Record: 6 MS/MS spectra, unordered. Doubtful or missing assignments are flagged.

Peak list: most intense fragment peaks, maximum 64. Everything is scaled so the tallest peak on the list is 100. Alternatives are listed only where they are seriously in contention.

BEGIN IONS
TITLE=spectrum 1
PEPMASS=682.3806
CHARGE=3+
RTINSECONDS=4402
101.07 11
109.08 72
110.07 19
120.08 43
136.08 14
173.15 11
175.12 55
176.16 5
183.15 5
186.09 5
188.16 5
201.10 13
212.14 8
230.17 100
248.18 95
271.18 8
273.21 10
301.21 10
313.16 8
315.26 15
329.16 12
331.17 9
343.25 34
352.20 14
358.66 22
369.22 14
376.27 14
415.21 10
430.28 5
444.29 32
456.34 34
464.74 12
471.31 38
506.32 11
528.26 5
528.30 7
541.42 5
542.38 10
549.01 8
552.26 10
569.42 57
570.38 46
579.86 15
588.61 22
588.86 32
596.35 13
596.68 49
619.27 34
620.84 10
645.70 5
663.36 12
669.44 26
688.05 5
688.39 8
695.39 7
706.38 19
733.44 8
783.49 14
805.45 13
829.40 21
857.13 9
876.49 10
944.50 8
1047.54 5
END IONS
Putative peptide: [+229.1629]-DNC[+57.0215]PLVANLVTSSLRR selected as M+1
Conf.: possible
Other possibilities: none in contention
Peaks accounted for:
230.17	intact tag
175.12	y1
619.27	b3
829.40	b5

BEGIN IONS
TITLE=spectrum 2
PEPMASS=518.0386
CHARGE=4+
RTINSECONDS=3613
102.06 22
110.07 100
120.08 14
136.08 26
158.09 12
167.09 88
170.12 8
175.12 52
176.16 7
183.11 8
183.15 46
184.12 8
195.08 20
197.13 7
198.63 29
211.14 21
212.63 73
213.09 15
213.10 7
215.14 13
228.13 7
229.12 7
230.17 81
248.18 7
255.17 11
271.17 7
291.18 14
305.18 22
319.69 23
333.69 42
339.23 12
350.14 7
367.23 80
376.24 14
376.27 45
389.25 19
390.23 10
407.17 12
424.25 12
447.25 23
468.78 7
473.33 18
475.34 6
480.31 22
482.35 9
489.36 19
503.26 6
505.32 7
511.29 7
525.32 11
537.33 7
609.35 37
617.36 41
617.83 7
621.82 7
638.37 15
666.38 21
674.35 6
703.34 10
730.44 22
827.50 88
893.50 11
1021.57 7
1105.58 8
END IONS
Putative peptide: [+229.1629]-H[+57.0215]LEINPDHPIVETLR
Conf.: possible
Other possibilities: [+229.1629]-HLE[+57.0215]INPDHPIVETLR, unlikely
These differ only in where the modification sits.
Peaks accounted for for the leading candidate:
110.07	imm H
827.50	y7
230.17	intact tag
212.63	b1(2+)
175.12	y1
333.69	b3(2+)
617.36	y5
447.25	b5(2+)
730.44	y6
102.06	imm E
666.38	b3
389.25	y3
158.09	y1-NH3
424.25	b1
893.50	b5
390.23	b4(2+)
1105.58	b7
537.33	b2
621.82	b8(2+)
350.14	int. PDH
271.17	y2-NH3

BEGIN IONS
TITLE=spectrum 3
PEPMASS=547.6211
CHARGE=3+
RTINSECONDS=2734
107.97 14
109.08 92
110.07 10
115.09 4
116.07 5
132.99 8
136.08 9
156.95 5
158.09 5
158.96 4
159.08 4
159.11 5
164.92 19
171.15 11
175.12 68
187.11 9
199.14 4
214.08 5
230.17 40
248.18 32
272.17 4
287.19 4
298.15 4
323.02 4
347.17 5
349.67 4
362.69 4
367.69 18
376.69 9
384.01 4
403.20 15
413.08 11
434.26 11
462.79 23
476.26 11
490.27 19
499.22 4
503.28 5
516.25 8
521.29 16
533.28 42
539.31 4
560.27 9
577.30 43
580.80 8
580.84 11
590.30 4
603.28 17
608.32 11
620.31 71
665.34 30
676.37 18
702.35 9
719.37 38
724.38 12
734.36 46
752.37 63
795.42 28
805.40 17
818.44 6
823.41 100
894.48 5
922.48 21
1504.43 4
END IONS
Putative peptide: [+229.1629]-GFSSGSAVVSGGSR[+0.9840]R
Conf.: probable
Other possibilities: none in contention
Modifications: a TMT 6/10/11-plex tag on the N-terminus and citrullination on R14 | Mass error: -4.0 ppm | Explained intensity: 64%
Peaks accounted for:
823.41	b7
620.31	y6
175.12	y1
752.37	b6
734.36	b6-H2O
533.28	y5
230.17	intact tag
719.37	y7
665.34	b5
795.42	a7
922.48	b8
603.28	y6-NH3
805.40	b7-H2O
521.29	b3
403.20	y13(3+)
724.38	a6
608.32	b4
171.15	int. VV-CO
434.26	b2
476.26	y4
702.35	y7-NH3
187.11	int. VS
516.25	y5-NH3
818.44	y8
503.28	b3-H2O
894.48	a8
158.09	y1-NH3
159.11	int. VS-CO
199.14	int. VV
159.08	int. SA
287.19	b1

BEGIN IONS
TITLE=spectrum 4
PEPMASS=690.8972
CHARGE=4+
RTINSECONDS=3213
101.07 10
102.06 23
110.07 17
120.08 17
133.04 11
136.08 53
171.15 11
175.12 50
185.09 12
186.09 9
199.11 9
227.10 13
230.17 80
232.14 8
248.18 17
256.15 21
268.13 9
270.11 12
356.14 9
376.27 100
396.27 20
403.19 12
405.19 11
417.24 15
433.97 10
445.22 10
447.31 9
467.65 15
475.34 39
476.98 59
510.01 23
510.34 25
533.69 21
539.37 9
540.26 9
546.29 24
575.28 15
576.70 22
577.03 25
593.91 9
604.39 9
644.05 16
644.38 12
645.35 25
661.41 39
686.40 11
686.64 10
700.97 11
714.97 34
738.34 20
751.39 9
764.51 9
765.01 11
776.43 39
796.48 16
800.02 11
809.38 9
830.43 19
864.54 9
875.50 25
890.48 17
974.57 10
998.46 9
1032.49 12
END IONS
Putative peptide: [+229.1629]-K[+229.1629]LK[+229.1629]ELEVAESDGQVELER selected as M+1
Conf.: confident
Other possibilities: none in contention
Modifications: a TMT 6/10/11-plex tag on the N-terminus, a TMT 6/10/11-plex tag on K1 and a TMT 6/10/11-plex tag on K3 | Explained intensity: 46%
Peaks accounted for:
230.17	intact tag
476.98	b6(3+)
175.12	y1
714.97	b6(2+)
577.03	b9(3+) isotope
645.35	y5
510.34	b7(3+) isotope
546.29	y4
510.01	b7(3+)
102.06	imm E
576.70	b9(3+)
533.69	b8(3+)
396.27	b4(3+)
830.43	y7
644.05	b11(3+)
417.24	y3
1032.49	y9
800.02	b8(2+)
765.01	b7(2+) isotope
686.40	parent-NH3(4+)
686.64	parent-NH3(4+) isotope
101.07	imm Q
433.97	b5(3+)
764.51	b7(2+)
864.54	b9(2+)
593.91	b4(2+)

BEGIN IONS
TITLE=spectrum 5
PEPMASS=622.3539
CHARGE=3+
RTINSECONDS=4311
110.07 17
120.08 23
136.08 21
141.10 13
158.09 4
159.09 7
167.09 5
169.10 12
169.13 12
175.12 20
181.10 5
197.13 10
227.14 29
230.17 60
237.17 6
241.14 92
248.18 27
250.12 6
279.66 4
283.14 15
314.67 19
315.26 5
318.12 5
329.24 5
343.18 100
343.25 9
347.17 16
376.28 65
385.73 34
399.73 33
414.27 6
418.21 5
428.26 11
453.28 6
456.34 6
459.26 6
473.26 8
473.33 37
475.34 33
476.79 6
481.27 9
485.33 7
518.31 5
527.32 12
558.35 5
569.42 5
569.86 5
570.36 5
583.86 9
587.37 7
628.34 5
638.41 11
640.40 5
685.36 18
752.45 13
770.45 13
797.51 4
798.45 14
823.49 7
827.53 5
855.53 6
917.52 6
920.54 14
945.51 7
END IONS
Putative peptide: [+229.1629]-GH[+57.0215]FGLFPANYVK[+229.1629]
Conf.: likely
Other possibilities: none in contention
Peaks accounted for:
343.18	b4(2+)
241.14	b2(2+)
376.28	y1
230.17	intact tag
475.34	y2
399.73	b5(2+)
120.08	imm F
136.08	imm Y
314.67	b3(2+)
685.36	b4
110.07	imm H
283.14	int. PAN
920.54	y6
798.45	b5
141.10	int. PA-CO
770.45	a5
752.45	y4
169.10	int. PA
638.41	y3
481.27	b2
473.26	b6(2+)
823.49	y5
945.51	b6
453.28	a2
917.52	a6
628.34	b3

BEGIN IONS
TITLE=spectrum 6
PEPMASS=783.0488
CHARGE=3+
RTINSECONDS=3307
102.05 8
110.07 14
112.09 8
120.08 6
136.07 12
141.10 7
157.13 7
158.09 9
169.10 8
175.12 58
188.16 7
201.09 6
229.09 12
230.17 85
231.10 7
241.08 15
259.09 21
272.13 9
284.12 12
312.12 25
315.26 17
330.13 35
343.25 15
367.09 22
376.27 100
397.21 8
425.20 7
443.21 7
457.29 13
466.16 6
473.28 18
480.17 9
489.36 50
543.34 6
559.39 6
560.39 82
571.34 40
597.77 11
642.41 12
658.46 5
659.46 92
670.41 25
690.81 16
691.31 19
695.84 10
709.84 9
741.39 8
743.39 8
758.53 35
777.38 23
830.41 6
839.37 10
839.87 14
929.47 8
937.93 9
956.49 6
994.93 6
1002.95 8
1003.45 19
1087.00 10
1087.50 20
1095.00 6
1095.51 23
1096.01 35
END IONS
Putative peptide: [+229.1629]-INNVPAEGENEVNNELANR with a sodium ion in place of a proton (+21.982 Da); the site is not settled
Conf.: probable
Other possibilities: none in contention
Peaks accounted for:
230.17	intact tag
175.12	y1
571.34	b3
670.41	b4
777.38	parent-NH3(3+)
691.31	y12(2+) isotope
1003.45	y18(2+) isotope
473.28	y4
315.26	a1
690.81	y12(2+)
343.25	b1
839.87	y15(2+) isotope
457.29	b2
642.41	a4
597.77	y10(2+)
839.37	y15(2+)
158.09	y1-NH3
272.13	y2-NH3
397.21	int. VPAE
1002.95	y18(2+)
112.09	imm R-NH3
102.05	imm E
929.47	y8
543.34	a3
830.41	y7

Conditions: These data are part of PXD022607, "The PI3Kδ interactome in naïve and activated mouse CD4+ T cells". The biological material was derived from Mus musculus. The protease used was trypsin. Setup: Q Exactive Plus, HCD.